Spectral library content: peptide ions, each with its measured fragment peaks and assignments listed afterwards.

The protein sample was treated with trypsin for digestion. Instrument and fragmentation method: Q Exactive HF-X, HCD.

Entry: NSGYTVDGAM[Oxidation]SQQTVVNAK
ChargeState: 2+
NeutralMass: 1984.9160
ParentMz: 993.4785
peak_list:
- [136.078, 17, "immonium Y"]
- [147.115, 18, "y1"]
- [202.085, 70, "b2"]
- [218.153, 34, "y2"]
- [259.107, 70, "b3"]
- [304.133, 10, "internal-GYT-H2O"]
- [315.170, 18, "y3-NH3"]
- [322.143, 12, "internal-GYT"]
- [332.197, 100, "y3"]
- [391.173, 11]
- [394.177, 37, "a4"]
- [422.172, 27, "b4"]
- [431.266, 97, "y4"]
- [441.215, 10]
- [488.184, 16]
- [505.210, 37, "b5-H2O"]
- [506.199, 16, "b5-NH3"]
- [523.221, 29, "b5"]
- [530.336, 30, "y5"]
- [586.269, 11]
- [587.255, 18]
- [604.281, 29, "b6-H2O"]
- [605.268, 14, "b6-NH3"]
- [622.291, 13, "b6"]
- [631.385, 34, "y6"]
- [737.319, 14, "b7"]
- [759.446, 23, "y7"]
- [887.507, 13, "y8"]
- [974.538, 45, "y9"]
- [1057.572, 13, "y10-CH4SO"]
- [1121.575, 35, "y10"]
- [1185.637, 19, "y12-CH4SO"]
- [1192.620, 15, "y11"]
- [1249.636, 61, "y12"]
- [1300.667, 29, "y13-CH4SO"]
- [1364.664, 98, "y13"]
- [1399.737, 10, "y14-CH4SO"]
- [1463.733, 29, "y14"]
- [1500.792, 11, "y15-CH4SO"]
- [1564.783, 32, "y15"]
Confidence: secure

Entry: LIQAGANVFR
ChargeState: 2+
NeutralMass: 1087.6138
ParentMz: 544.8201
peak_list:
- [101.073, 30, "immonium Q"]
- [110.073, 16]
- [120.082, 100, "immonium F"]
- [129.104, 13]
- [136.077, 13]
- [145.099, 18]
- [147.115, 10]
- [155.083, 8]
- [172.110, 8, "internal-QA-CO"]
- [173.094, 16]
- [175.121, 17, "y1"]
- [183.151, 8]
- [185.167, 9]
- [199.183, 95, "a2"]
- [200.105, 9, "internal-QA"]
- [227.178, 25, "b2"]
- [230.081, 7]
- [231.101, 8]
- [233.168, 63]
- [242.154, 11, "internal-IQ"]
- [261.163, 14]
- [300.938, 10]
- [322.191, 13, "y2"]
- [355.238, 16, "b3"]
- [421.262, 8, "y3"]
- [422.730, 58]
- [501.316, 9]
- [505.283, 49]
- [535.306, 16, "y4"]
- [601.306, 9]
- [606.347, 7, "y5"]
- [624.335, 8]
- [642.349, 11]
- [663.365, 54, "y6"]
- [734.403, 77, "y7"]
- [844.449, 9]
- [845.435, 19, "y8-NH3"]
- [862.463, 82, "y8"]
- [971.507, 15]
- [1100.551, 7]
Confidence: secure

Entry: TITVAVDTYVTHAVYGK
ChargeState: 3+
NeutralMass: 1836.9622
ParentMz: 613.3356
peak_list:
- [101.073, 9]
- [120.083, 8]
- [129.104, 6, "y1-H2O"]
- [136.078, 6, "immonium Y"]
- [142.125, 3]
- [143.120, 14, "internal-VA-CO"]
- [147.115, 5, "y1"]
- [171.115, 8, "internal-VA"]
- [173.131, 27, "internal-TV-CO"]
- [185.167, 4]
- [187.147, 100, "a2"]
- [197.132, 3, "b2-H2O"]
- [201.126, 22, "internal-TV"]
- [204.137, 9, "y2"]
- [215.142, 24, "b2"]
- [272.164, 18, "internal-TVA"]
- [286.144, 4, "internal-AVD"]
- [298.180, 9, "b3-H2O"]
- [316.191, 7, "b3"]
- [367.202, 11, "y3"]
- [387.192, 3, "internal-AVDT"]
- [466.269, 3, "y4"]
- [537.310, 4, "y5"]
- [569.806, 3, "y10^2"]
- [627.318, 5, "y11^2"]
- [674.369, 5, "y6"]
- [676.855, 5, "y12^2"]
- [712.373, 11, "y13^2"]
- [761.907, 3, "y14^2"]
- [775.420, 11, "y7"]
- [812.435, 4, "y15^2"]
- [812.934, 4, "y15^2 isotope"]
- [874.489, 9, "y8"]
- [887.435, 4]
- [1013.478, 4]
- [1037.553, 6, "y9"]
- [1057.548, 3]
- [1138.603, 5, "y10"]
- [1253.633, 11, "y11"]
- [1423.739, 4, "y13"]
Confidence: secure

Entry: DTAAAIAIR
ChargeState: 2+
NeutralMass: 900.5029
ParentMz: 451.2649
peak_list:
- [104.054, 60]
- [110.073, 8]
- [120.082, 17]
- [129.104, 12]
- [142.070, 20]
- [143.120, 7]
- [144.067, 7]
- [147.115, 6]
- [173.131, 32]
- [175.121, 43, "y1"]
- [185.167, 20]
- [187.092, 67]
- [189.089, 10, "a2"]
- [190.074, 12]
- [199.074, 12, "b2-H2O"]
- [199.183, 6]
- [201.126, 16]
- [215.142, 8]
- [217.084, 5, "b2"]
- [235.095, 41]
- [243.137, 7]
- [263.093, 6]
- [270.112, 10, "b3-H2O"]
- [360.156, 6]
- [377.182, 11]
- [378.120, 6]
- [398.218, 6]
- [472.331, 7, "y4"]
- [511.306, 6]
- [517.278, 9]
- [524.252, 54]
- [543.368, 14, "y5"]
- [588.317, 19]
- [614.407, 14, "y6"]
- [639.281, 100]
- [685.444, 14, "y7"]
- [689.392, 8]
- [701.399, 17]
- [704.376, 7]
- [770.322, 51]
Confidence: secure